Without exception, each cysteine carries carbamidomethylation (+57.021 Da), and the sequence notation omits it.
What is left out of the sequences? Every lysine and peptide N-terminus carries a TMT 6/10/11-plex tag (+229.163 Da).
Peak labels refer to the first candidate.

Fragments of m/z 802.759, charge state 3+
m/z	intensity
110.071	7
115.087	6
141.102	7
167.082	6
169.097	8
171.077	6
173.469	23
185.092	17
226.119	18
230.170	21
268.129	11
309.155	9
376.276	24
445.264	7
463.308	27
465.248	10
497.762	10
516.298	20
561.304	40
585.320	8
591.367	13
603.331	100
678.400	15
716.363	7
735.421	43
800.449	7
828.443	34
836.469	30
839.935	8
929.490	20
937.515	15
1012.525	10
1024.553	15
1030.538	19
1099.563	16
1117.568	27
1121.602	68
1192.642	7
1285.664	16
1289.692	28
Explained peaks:
ion	m/z
internal PA-CO	141.102
internal SP-H2O	167.082
internal PA	169.097
internal SP	185.092
internal PQ	226.119
tag ion	230.170
y1	376.276
b2	445.264
y2	463.308
b3	516.298
y9++	561.304
b4-H2O	585.320
y3	591.367
b4	603.331
y4	678.400
y5	735.421
a6	800.449
b6	828.443
y6	836.469
b7	929.490
y7	937.515
b8-H2O	1012.525
y8	1024.553
b8	1030.538
b9-H2O	1099.563
b9	1117.568
y9	1121.602
y10	1192.642
b11	1285.664
y11	1289.692
Hits:
- SQASPQTTSPAPSTTGSQSK (99%)
Molecular formula: C94[13C]8H170N26[15N]2O38 | Theoretical neutral mass: 2405.2440 Da | Explained intensity: 88% | Backbone bonds with an ion: 17 of 19 | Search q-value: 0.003 | Precursor neutral mass: 2405.255 Da | Termini: one end was not made by the enzyme

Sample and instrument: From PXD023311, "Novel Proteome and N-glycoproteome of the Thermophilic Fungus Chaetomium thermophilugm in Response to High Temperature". Sample source (organism): Thermochaetoides thermophila. Enzyme: trypsin. Acquisition details: instrument Q Exactive Plus, fragmentation HCD.